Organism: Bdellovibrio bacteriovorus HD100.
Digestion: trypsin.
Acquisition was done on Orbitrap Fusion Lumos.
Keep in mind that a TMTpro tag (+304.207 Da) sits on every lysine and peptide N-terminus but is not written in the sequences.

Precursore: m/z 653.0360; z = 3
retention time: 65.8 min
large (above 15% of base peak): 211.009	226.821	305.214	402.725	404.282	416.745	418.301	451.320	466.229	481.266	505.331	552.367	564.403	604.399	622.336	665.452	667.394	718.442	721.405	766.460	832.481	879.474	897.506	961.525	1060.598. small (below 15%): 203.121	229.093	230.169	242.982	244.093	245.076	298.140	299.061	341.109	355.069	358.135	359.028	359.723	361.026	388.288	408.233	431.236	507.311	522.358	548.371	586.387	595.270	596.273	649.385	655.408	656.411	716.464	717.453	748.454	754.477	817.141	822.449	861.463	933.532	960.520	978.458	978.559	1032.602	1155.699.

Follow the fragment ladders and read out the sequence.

Precursor m/z = 653.0360, charge = 3+, neutral mass = 1956.086 Da.

Take water plus a proton (19.018) as the start and read the y series from the C-terminus:
y1 451.320: +432.302 = K(+304.21)
y2 552.367: +101.047 = T
y3 667.394: +115.027 = D
y4 766.460: +99.066 = V
y5 897.506: +131.046 = M
What is left from the last y ion to MH+: 1059.59 = a gap, left open

From the N-terminus, the b series, with one proton (1.007) as its origin:
b1 418.301: +417.294 = L/I with the terminal +304.21
b2 505.331: +87.030 = S
b3 604.399: +99.068 = V
b4 718.442: +114.043 = N
b5 832.481: +114.039 = N
b6 961.525: +129.044 = E
b7 1060.598: +99.073 = V

Assigned peptide ISVNNEVMVDTK, theoretical mass 1956.085 Da. The ladders do not distinguish L from I.

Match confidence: 99%
Explained peaks: 451.320 = y1 +K, 552.367 = y2 +T, 667.394 = y3 +D, 766.460 = y4 +V, 897.506 = y5 +M, 418.301 = b1 +I, 505.331 = b2 +S, 604.399 = b3 +V, 718.442 = b4 +N, 832.481 = b5 +N, 961.525 = b6 +E, 1060.598 = b7 +V, 649.385 = y3-H2O, 748.454 = y4-H2O, 978.559 = y6-H2O, 586.387 = b3-H2O, 933.532 = a6, 1032.602 = a7, 229.093 = int NN, 244.093 = int NE, 358.135 = int NNE, 305.214 = tag ion